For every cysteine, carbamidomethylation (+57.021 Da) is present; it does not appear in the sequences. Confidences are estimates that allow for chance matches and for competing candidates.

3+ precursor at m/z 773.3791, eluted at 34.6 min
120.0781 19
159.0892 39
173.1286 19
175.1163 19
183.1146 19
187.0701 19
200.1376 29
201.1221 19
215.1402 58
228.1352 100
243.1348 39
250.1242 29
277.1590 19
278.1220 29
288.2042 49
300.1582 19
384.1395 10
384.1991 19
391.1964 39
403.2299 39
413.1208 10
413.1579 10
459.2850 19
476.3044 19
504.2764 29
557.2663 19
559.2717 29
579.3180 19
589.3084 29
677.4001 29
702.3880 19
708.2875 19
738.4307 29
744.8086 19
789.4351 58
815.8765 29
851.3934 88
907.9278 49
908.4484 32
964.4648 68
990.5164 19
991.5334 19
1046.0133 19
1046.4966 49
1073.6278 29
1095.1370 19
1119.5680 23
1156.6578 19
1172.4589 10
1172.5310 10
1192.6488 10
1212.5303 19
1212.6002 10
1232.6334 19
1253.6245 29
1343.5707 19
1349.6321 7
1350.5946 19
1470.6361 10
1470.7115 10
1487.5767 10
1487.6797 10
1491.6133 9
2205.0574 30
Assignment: INYLLASGHDDGSWSIWDLR
Assignment confidence: 99%
Mods: none | Chemical formula: C105H152N28O32 | Monoisotopic mass: 2317.1127 Da | Intensity explained: 49% | Cleavages seen: 14 of 19 | Neutral mass: 2317.115 Da | Order not shown by the fragments: S7-H9, G12-W14
Interpreted peaks:
- 175.1163: y(1)
- 288.2042: y(2)
- 403.2299: y(3)
- 589.3084: y(4)
- 702.3880: y(5)
- 789.4351: y(6)
- 1119.5680: y(9)
- 1349.6321: y(11)
- 815.8765: y(14)++
- 851.3934: y(15)++
- 907.9278: y(16)++
- 964.4648: y(17)++
- 1046.0133: y(18)++
- 2205.0574: y(19)
- 228.1352: b(2)
- 391.1964: b(3)
- 504.2764: b(4)
- 200.1376: a(2)
- 173.1286: int(SI-CO)
- 183.1146: int(SI-H2O)
- 201.1221: int(SI)
- 159.0892: immonium W

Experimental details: Sample details: organism: Schwanniomyces etchellsii; strain: CECT 11406; material: yeast cells. Digestion of the proteins employed trypsin. Run on TripleTOF 6600+.